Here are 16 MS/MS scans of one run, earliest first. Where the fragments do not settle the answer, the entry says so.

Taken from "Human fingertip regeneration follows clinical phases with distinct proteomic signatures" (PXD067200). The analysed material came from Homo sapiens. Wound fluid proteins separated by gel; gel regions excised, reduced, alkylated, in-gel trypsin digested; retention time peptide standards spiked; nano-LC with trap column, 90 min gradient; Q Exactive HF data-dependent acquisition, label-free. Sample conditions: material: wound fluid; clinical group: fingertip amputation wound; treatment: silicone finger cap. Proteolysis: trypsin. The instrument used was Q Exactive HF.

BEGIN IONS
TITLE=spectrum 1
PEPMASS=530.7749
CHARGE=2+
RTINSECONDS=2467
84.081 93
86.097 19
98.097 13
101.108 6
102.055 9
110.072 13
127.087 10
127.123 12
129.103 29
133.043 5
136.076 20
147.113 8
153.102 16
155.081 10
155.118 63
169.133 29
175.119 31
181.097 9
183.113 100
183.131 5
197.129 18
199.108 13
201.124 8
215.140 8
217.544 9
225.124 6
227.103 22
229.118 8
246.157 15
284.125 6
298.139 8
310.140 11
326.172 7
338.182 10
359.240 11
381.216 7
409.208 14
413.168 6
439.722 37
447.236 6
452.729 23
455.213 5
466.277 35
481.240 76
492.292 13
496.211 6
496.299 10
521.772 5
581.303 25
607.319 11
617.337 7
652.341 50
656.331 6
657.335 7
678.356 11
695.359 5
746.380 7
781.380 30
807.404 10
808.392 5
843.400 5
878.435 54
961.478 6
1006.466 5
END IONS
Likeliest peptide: none found

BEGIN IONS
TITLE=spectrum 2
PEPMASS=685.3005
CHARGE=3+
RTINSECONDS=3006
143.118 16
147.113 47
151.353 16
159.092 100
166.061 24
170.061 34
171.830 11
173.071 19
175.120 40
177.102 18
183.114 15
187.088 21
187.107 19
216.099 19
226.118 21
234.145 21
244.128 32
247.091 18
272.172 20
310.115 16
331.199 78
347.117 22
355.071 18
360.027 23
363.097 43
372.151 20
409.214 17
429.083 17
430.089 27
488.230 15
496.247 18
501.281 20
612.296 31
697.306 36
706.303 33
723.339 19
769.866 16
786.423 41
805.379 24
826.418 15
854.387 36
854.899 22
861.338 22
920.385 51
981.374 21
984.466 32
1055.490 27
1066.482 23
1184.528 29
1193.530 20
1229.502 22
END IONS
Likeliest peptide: WC(cam)AVSEHEATK(cm)C(cam)QSFR
Reliability: about even
Ions assigned: immonium W at 159.092, y1 at 175.120, y14 2+ at 854.387, y5 at 697.306, y7 at 984.466, y9 at 1184.528, y8 at 1055.490, b2 at 347.117, b8-H2O at 981.374, y3 at 409.214, int(EATK(cm)) at 488.230

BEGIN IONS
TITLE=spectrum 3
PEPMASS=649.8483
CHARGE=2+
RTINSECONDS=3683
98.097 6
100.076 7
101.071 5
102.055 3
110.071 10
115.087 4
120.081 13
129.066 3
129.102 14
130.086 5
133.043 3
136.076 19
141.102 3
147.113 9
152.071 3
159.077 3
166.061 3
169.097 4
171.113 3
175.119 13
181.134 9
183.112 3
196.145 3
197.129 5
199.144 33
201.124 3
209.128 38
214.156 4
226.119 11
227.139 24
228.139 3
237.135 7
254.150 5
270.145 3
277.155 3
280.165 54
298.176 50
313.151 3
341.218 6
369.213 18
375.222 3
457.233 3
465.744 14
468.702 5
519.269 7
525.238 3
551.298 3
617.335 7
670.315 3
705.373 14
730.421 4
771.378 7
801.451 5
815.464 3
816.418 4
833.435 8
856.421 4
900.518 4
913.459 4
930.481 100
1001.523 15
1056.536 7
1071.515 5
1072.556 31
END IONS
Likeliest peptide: (+26)-VTAAPQSVC(cam)ALR
Reliability: highly likely
Precursor mass error: +0.6 ppm
Ions assigned: y8 at 930.481, b3-H2O at 280.165, b3 at 298.176, b2-H2O at 209.128, a2 at 199.144, y10 at 1072.556, b2 at 227.139, b4 at 369.213, y9 at 1001.523, y8 2+ at 465.744, y6 at 705.373, y1 at 175.119, int(PQ) at 226.119, y7 at 833.435, y4 at 519.269, a1 at 98.097, a4 at 341.218, immonium Q at 101.071, y8-NH3 at 913.459, int(AP) at 169.097, y8-NH3 2+ at 457.233, int(AP-CO) at 141.102, int(PQS) at 313.151, immonium C(cam) at 133.043

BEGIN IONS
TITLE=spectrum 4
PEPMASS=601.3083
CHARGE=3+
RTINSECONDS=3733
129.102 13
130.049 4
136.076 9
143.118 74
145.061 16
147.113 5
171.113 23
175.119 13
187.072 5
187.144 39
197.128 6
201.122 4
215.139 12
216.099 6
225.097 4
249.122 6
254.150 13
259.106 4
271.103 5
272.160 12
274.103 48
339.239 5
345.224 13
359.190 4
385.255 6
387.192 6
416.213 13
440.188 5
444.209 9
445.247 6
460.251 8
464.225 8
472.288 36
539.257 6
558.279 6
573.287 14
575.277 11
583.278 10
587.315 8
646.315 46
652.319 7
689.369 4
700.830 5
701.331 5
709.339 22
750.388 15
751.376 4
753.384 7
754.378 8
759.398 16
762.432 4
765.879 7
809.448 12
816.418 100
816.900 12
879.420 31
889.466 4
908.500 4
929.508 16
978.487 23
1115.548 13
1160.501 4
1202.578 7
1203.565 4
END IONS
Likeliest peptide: no confident match

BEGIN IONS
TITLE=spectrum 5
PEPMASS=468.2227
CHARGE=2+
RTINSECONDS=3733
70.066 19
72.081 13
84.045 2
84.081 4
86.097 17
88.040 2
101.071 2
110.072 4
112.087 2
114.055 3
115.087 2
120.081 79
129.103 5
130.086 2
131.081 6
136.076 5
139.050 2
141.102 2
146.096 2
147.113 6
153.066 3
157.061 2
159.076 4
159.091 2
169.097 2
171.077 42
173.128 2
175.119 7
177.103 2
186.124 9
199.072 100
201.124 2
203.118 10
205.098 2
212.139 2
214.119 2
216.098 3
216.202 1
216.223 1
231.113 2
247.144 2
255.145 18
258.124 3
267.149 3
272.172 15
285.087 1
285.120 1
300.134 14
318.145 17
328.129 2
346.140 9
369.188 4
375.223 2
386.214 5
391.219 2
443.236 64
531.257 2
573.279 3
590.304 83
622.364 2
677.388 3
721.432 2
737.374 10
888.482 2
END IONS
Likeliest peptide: (+26)-DGFFGNPR
Reliability: highly likely
Precursor mass error: +1.2 ppm
Ions assigned: b2 at 199.072, y5 at 590.304, immonium F at 120.081, y4 at 443.236, a2 at 171.077, immonium P at 70.066, y2-NH3 at 255.145, a3 at 318.145, y2 at 272.172, y6 at 737.374, b3 at 346.140, y1 at 175.119, y3 at 386.214, y6 2+ at 369.188, y5-NH3 at 573.279, a1 at 114.055, immonium D at 88.040, b3-H2O at 328.129, int(GF) at 205.098, immonium R-NH3 at 112.087, int(GF-CO) at 177.103

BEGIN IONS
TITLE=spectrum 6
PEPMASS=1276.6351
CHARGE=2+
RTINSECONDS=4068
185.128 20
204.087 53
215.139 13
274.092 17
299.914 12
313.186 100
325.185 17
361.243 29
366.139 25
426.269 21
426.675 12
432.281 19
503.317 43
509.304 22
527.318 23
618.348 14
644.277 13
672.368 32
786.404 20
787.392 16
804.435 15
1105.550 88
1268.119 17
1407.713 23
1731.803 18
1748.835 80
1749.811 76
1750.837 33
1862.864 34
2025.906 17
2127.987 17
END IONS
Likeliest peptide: AIQLTYNPDESSKP(ox)NM(ox)IDAATLK
Reliability: more likely than not
Ions assigned: b3 at 313.186, y10 at 1105.550, y16 at 1748.835, y5 at 503.317, y17 at 1862.864, b6-H2O at 672.368, y3 at 361.243, b5 at 527.318, y13 at 1407.713, b5-H2O at 509.304, b4 at 426.269, b2 at 185.128, y4 at 432.281, y16-NH3 at 1731.803, parent-NH3 2+ at 1268.119, b7-NH3 at 787.392, y6 at 618.348, int(LT) at 215.139

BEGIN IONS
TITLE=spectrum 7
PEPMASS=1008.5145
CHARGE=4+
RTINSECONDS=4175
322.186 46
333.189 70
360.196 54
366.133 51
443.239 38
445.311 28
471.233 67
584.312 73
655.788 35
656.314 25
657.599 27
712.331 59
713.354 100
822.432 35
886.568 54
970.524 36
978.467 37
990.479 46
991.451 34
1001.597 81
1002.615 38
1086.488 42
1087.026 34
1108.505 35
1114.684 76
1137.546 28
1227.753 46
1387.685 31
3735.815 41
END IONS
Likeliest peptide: SFVHLEPM(ox)SHELPC(cam)GHTQTVQAHYILN(deam)GGTLLGLKK at M+1
Reliability: highly likely
Elemental formula: C179H281N49O53S2
Ions assigned: b6 at 713.354, y10 at 1001.597, y11 at 1114.684, b5 at 584.312, b4 at 471.233, b12 2+ at 712.331, y9 at 886.568, y12 at 1227.753, a4 at 443.239, b11 2+ at 655.788, y4 at 445.311

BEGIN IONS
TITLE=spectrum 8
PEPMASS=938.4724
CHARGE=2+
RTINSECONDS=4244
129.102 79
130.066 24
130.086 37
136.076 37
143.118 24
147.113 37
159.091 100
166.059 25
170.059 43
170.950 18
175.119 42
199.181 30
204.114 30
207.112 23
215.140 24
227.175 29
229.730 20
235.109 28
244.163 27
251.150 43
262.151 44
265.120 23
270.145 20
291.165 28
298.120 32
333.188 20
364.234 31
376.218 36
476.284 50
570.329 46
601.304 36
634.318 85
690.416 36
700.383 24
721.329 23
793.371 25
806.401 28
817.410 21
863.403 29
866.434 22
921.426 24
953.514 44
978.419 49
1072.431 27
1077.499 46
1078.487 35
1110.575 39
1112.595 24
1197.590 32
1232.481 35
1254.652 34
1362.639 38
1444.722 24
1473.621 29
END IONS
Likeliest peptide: LITSVADVVN(deam)NDPM(ox)VGSK
Reliability: highly likely
Runners-up: LITSVADVVNN(deam)DPM(ox)VGSK (less likely)
These differ only in where the modification sits.
Elemental formula: C79H134N20O30S
Precursor mass error: +0.4 ppm
Ions assigned, taking the likeliest candidate: y6 at 634.318, y1-H2O at 129.102, y9 at 978.419, y10 at 1077.499, b11-NH3 at 1110.575, y13 at 1362.639, y1 at 147.113, y1-NH3 at 130.086, a2 at 199.181, y8 at 863.403, b2 at 227.175, y3 at 291.165, b7 at 700.383

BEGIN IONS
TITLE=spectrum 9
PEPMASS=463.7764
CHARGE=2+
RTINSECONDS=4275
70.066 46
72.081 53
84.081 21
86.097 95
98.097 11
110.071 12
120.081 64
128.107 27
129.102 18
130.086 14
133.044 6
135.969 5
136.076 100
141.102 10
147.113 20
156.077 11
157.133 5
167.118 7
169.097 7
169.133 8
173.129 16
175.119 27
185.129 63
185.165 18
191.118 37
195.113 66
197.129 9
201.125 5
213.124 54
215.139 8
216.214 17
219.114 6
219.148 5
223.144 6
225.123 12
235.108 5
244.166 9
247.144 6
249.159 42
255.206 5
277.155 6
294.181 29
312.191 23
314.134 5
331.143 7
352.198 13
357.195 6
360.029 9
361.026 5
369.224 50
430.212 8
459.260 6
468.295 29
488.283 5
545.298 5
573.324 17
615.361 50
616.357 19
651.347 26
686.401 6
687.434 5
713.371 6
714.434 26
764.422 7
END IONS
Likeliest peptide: (+26)-VSVFVPPR
Reliability: highly likely
Precursor mass error: -0.3 ppm
Ions assigned: b2-H2O at 195.113, immonium F at 120.081, a2 at 185.129, b2 at 213.124, immonium V at 72.081, y5 at 615.361, y3 at 369.224, immonium P at 70.066, b3-H2O at 294.181, y4 at 468.295, y1 at 175.119, y6 at 714.434, b3 at 312.191, y3-NH3 at 352.198, a1 at 98.097, int(VP) at 197.129, int(VP-CO) at 169.133, b4 at 459.260, int(VF) at 247.144, int(VF-CO) at 219.148

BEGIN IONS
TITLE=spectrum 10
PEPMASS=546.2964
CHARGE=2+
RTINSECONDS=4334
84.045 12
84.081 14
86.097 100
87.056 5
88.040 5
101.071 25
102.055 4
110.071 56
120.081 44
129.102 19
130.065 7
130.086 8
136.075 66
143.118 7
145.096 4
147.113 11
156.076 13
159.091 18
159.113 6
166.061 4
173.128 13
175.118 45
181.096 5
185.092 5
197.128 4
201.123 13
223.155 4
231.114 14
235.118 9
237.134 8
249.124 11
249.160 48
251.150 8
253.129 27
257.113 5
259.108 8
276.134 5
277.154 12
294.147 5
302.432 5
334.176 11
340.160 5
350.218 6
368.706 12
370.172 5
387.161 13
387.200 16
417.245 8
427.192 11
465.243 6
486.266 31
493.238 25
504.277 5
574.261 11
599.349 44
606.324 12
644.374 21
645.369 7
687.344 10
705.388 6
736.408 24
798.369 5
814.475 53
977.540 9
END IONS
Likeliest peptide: (fo)-IDVHLVPDR
Reliability: more likely than not
Ions assigned: immonium L/I at 86.097, immonium H at 110.071, y1 at 175.118, y5 at 599.349, y4 at 486.266, b4 at 493.238, y6 at 736.408, y3 at 387.200, b5 at 606.324, y6 2+ at 368.706, int(VHL) at 350.218, b6 at 705.388, a4 at 465.243, b2 at 257.113, immonium D at 88.040, y3-NH3 at 370.172

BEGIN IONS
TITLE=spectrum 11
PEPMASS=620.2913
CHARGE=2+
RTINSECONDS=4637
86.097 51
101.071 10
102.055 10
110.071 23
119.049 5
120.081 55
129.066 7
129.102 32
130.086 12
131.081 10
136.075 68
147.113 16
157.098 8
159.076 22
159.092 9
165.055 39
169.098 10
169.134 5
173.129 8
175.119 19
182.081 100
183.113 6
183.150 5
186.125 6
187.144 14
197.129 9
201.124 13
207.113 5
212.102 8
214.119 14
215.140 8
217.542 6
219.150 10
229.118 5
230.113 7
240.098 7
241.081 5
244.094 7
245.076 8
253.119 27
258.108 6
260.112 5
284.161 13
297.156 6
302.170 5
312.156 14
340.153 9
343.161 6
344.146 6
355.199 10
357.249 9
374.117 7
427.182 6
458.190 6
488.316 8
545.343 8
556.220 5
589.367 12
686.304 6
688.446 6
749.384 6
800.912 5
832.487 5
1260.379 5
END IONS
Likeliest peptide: GGVEDEVTLSAY
Reliability: almost certain
Elemental formula: C53H82N12O22
Precursor mass error: +1.1 ppm
Ions assigned: y1 at 182.081, immonium Y at 136.075, immonium L/I at 86.097, y2 at 253.119, b3 at 214.119, int(TLS-H2O) at 284.161, immonium E at 102.055, y3 at 340.153, b4 at 343.161, b5 at 458.190, int(VED) at 344.146, b7 at 686.304, a3 at 186.125, int(TLS) at 302.170

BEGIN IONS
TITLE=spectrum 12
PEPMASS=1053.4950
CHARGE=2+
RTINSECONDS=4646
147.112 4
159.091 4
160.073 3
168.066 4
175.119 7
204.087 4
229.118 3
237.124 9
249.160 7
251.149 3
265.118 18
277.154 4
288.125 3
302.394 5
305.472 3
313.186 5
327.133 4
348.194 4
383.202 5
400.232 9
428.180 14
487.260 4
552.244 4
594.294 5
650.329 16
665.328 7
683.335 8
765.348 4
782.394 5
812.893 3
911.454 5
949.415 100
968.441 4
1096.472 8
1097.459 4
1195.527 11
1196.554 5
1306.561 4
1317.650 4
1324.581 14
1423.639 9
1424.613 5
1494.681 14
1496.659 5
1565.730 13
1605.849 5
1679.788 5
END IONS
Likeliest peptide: TYYIAAVEVEW(ox)DYSPQR
Reliability: more likely than not
Ions assigned: y7-H2O at 949.415, b2 at 265.118, y5 at 650.329, y10 at 1324.581, b3 at 428.180, y12 at 1494.681, y13 at 1565.730, y9 at 1195.527, y11 at 1423.639, y3 at 400.232, a2 at 237.124, b6 at 683.335, y8 at 1096.472, int(YI-CO) at 249.160, y1 at 175.119, b6-H2O at 665.328, b7 at 782.394, b8 at 911.454, b5-H2O at 594.294, y3-NH3 at 383.202, int(YI) at 277.154, immonium W at 159.091, int(YY) at 327.133, y4 at 487.260, y10-H2O at 1306.561, y6 at 765.348, int(YIA) at 348.194, int(VE) at 229.118

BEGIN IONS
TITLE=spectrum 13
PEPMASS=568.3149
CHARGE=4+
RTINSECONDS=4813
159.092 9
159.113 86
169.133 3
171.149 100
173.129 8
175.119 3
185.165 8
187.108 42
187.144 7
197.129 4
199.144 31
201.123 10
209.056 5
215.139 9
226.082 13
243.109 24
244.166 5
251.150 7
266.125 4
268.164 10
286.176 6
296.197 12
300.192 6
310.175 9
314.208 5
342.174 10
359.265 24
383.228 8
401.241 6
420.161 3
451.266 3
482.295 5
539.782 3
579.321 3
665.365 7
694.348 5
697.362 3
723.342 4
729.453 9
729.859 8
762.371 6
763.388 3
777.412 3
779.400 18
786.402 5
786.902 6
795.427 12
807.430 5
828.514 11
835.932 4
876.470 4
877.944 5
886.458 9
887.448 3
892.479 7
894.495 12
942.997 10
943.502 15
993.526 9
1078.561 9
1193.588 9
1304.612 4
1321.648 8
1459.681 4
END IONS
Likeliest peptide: LSLSLSPSPQTGKPSM(ox)RTPLR at M+1
Reliability: more likely than not
Ions assigned: b18 2+ iso1 at 943.502, b3-H2O at 296.197, b2 at 201.123, b18 2+ at 942.997, b10-NH3 at 993.526, b4-H2O at 383.228, a2 at 173.129, b17 2+ at 892.479, b4 at 401.241, b3 at 314.208, y7 at 876.470, y1 at 175.119, y14-H2O 2+ at 777.412

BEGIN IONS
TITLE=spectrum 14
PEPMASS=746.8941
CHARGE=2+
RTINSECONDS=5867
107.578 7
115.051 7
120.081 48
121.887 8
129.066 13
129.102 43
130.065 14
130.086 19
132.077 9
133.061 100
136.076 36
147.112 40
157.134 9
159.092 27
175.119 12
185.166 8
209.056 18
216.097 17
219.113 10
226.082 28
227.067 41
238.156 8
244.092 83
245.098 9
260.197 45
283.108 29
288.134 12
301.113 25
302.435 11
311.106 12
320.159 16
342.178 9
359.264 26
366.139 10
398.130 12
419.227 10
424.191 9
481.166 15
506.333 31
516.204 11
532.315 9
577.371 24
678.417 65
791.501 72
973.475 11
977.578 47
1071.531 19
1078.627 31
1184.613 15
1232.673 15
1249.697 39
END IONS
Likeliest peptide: N(deam)QGNTWLTAFVLK
Reliability: more likely than not
Runners-up: NQ(deam)GNTWLTAFVLK (less likely)
These differ only in where the modification sits.
Ions assigned, taking the likeliest candidate: b2 at 244.092, y7 at 791.501, y6 at 678.417, immonium F at 120.081, y8 at 977.578, y2 at 260.197, y1-H2O at 129.102, b2-NH3 at 227.067, y1 at 147.112, y11 at 1249.697, y4 at 506.333, y9 at 1078.627, b2-H2O at 226.082, immonium W at 159.092, y3 at 359.264, b3 at 301.113, y5 at 577.371, y1-NH3 at 130.086, a2 at 216.097, int(TAF) at 320.159, y11-NH3 at 1232.673, int(TW) at 288.134, b4-NH3 at 398.130, b5 at 516.204, int(TAFV) at 419.227, int(AF) at 219.113

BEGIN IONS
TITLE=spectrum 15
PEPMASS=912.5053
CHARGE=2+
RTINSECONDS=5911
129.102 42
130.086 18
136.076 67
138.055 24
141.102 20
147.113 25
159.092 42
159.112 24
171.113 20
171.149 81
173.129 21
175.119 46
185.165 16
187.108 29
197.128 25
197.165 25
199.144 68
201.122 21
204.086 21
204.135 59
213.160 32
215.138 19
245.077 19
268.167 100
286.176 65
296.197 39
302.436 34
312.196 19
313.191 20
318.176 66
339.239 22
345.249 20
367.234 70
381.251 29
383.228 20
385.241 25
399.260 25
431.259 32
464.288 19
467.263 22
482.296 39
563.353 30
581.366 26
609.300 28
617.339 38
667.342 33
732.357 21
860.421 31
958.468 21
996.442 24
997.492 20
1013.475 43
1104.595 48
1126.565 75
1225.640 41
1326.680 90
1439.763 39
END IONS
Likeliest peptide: VVSVLTVLH(ox)QDWLNGK
Reliability: more likely than not
Ions assigned: b3-H2O at 268.167, y11 at 1326.680, a2 at 171.149, y9 at 1126.565, b4-H2O at 367.234, b2 at 199.144, y3 at 318.176, b3 at 286.176, y2 at 204.135, y8 at 1013.475, y1-H2O at 129.102, immonium W at 159.092, y10 at 1225.640, y12 at 1439.763, y5 at 617.339, int(VL) at 213.160, y4 at 431.259, y7 at 860.421, y2-NH3 at 187.108, b6-H2O at 581.366, y1 at 147.113, int(VSVL) at 399.260, b4 at 385.241, int(LT-H2O) at 197.128, y8-NH3 at 996.442, int(TVLH(ox)) at 467.263, int(TV) at 201.122, int(TV-CO) at 173.129, y6 at 732.357, int(LT) at 215.138, y1-NH3 at 130.086, int(VL-CO) at 185.165

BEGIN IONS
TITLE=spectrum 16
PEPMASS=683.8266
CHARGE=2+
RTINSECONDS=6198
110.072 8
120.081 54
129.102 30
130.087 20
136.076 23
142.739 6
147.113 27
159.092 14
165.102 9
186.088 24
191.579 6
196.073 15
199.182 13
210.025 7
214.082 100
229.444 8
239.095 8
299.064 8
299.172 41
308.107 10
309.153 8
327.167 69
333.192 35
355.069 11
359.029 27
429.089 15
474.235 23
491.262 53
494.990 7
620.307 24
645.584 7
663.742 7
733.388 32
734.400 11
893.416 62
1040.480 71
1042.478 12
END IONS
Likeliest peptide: (fo)-NALFC(cam)LESAWK
Reliability: highly likely
Elemental formula: C62H91N15O18S
Precursor mass error: -0.1 ppm
Ions assigned: b2 at 214.082, y8 at 1040.480, b3 at 327.167, y7 at 893.416, immonium F at 120.081, y4 at 491.262, a3 at 299.172, y2 at 333.192, y6 at 733.388, y1-H2O at 129.102, y1 at 147.113, y5 at 620.307, a2 at 186.088, b4 at 474.235, y1-NH3 at 130.087, b2-H2O at 196.073, immonium W at 159.092, int(FC(cam)) at 308.107, b3-H2O at 309.153